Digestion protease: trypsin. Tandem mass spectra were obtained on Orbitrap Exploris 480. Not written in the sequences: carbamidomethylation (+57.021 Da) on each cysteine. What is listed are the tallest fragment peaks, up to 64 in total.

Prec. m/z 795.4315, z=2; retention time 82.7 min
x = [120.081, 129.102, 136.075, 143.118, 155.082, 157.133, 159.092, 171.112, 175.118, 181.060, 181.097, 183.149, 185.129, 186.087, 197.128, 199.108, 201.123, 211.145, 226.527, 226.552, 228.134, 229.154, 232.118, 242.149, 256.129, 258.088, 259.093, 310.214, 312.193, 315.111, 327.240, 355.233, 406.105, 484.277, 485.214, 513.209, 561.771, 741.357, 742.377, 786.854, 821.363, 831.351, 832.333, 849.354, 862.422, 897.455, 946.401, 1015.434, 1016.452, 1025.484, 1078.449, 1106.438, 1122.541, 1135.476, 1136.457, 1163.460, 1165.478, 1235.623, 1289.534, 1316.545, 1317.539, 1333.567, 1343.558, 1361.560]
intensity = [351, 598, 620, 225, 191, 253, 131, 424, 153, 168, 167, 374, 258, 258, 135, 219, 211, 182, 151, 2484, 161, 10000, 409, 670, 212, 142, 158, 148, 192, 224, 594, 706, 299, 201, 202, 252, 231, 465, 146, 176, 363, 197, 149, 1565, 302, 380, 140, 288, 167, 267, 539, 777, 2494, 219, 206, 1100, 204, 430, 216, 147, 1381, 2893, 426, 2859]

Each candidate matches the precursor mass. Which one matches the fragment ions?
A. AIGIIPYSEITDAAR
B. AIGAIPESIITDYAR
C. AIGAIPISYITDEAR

A = AIGIIPYSEITDAAR.

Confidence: 0.99
Annotated peaks:
mz,ion
175.118,y1
862.422,y8
1025.484,y9
1122.541,y10
561.771,y10 2+
1235.623,y11
185.129,b2
242.149,b3
355.233,b4
157.133,a2
327.240,a4
136.075,imm(Y)